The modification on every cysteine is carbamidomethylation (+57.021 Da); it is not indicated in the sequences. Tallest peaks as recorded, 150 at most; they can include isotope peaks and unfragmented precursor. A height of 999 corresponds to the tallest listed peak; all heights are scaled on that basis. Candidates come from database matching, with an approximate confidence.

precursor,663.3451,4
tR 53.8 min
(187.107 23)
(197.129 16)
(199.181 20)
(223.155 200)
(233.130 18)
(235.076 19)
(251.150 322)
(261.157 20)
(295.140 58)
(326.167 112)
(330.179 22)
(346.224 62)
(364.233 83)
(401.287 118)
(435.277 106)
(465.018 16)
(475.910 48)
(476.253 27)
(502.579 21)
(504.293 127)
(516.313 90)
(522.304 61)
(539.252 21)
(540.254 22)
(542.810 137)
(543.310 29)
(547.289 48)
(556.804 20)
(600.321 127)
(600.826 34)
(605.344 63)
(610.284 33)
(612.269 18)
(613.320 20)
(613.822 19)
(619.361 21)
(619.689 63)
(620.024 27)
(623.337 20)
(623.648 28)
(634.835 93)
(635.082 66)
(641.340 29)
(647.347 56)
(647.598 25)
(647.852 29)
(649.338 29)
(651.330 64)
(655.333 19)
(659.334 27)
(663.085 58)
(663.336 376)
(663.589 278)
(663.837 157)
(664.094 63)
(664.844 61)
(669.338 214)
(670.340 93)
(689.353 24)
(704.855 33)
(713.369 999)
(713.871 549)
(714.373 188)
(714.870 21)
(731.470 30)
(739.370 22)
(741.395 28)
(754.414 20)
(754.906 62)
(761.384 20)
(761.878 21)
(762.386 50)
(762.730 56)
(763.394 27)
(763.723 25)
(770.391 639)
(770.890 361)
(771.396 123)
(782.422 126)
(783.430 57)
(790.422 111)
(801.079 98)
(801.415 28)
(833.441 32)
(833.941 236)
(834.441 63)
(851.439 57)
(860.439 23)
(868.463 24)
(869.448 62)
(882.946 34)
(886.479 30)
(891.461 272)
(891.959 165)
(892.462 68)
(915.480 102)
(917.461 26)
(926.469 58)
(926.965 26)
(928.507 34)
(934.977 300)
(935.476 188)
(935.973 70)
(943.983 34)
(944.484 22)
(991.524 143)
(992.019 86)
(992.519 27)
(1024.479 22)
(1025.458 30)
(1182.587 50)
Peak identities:
401.287	y3
516.313	y4
928.507	y8
542.810	y9(2+)
600.321	y10(2+)
713.369	y12(2+)
475.910	y12(3+)
770.391	y13(2+)
891.461	y14(2+)
934.977	y15(2+)
623.648	y15(3+)
991.524	y16(2+)
739.370	y18(3+)
251.150	b2
364.233	b3
435.277	b4
522.304	b5
669.338	b6
782.422	b7
869.448	b8
613.320	b10(2+)
704.855	y12-NH3(2+)
761.384	y13-H2O(2+)
761.878	y13-NH3(2+)
882.946	y14-NH3(2+)
926.469	y15-NH3(2+)
346.224	b3-H2O
504.293	b5-H2O
605.344	b6-CH4SO
651.330	b6-H2O
326.167	b6-H2O(2+)
851.439	b8-H2O
547.289	b9-H2O(2+)
223.155	a2
641.340	a6
647.347	prec-CH4SO(4+)
235.076	internal SM(ox)
330.179	internal SK(gg)
543.310	y9(2+) isotope
600.826	y10(2+) isotope
613.822	b10(2+) isotope
647.598	prec-CH4SO(4+) isotope
647.852	prec-CH4SO(4+) 2nd isotope
670.340	b6 isotope
713.871	y12(2+) isotope
714.373	y12(2+) 2nd isotope
714.870	y12(2+) 3rd isotope
770.890	y13(2+) isotope
771.396	y13(2+) 2nd isotope
783.430	b7 isotope
891.959	y14(2+) isotope
892.462	y14(2+) 2nd isotope
926.965	y15-NH3(2+) isotope
935.476	y15(2+) isotope
935.973	y15(2+) 2nd isotope
992.019	y16(2+) isotope
992.519	y16(2+) 2nd isotope
Proposed peptide: HLIASM(ox)LSK(gg)NPEDRPSLDDIIR [0.99]
Theoretical neutral mass: 2649.3544 Da | Explained intensity: 71% | Protein match: Serine/threonine-protein kinase PLK2 (Plk2, P53351) | Location: 306-327 | Species: Mus musculus | Precursor neutral mass: 2649.351 Da | Order not fixed by the main ion series: H1-L2, P11-E12, P15-D18, I20-R22

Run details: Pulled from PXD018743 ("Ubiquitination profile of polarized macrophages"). The sample comes from Mus musculus. Sample conditions: material: macrophages; treatment: interleukin-4; extract: K-ε-GG ubiquitin remnant peptide enrichment. The digestion used trypsin. The instrument was Q Exactive, and the fragmentation method was HCD.